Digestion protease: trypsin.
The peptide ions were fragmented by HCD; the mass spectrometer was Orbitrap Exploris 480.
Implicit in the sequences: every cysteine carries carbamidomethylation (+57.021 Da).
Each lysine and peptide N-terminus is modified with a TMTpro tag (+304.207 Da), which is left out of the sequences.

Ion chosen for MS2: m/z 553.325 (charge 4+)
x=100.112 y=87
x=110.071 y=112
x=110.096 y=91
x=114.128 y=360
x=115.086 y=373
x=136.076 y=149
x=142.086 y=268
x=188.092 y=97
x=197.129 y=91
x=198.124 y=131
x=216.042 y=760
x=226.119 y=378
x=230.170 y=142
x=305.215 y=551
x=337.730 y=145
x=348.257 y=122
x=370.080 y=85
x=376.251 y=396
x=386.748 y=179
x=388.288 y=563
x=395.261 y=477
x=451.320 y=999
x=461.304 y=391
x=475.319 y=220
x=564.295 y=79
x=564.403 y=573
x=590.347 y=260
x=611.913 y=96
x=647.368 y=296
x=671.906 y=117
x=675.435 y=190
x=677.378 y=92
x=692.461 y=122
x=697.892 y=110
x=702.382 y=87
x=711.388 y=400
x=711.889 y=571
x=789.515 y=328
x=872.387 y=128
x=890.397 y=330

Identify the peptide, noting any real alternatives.
#1 AVDGY(+79.97)VKPQIK (0.99)

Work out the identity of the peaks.
- 451.320: y1
- 216.042: imm Y(ph)
- 564.403: y2
- 711.889: b7²⁺ iso1
- 305.215: cleaved tag
- 395.261: y4²⁺
- 711.388: b7²⁺
- 376.251: b1
- 226.119: int. PQ
- 890.397: b5
- 789.515: y4
- 647.368: b4
- 590.347: b3
- 475.319: b2
- 675.435: y3-NH3
- 386.748: y4-NH3²⁺
- 136.076: imm Y
- 198.124: int. PQ-CO
- 872.387: b5-H2O
- 348.257: a1
- 692.461: y3
- 702.382: b7-H2O²⁺

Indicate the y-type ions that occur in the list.
y1, y2, y3 and y4.

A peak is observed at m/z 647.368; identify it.
m/z 647.368 is due to b4, that is, the first 4 residues (AVDG), charge 1+.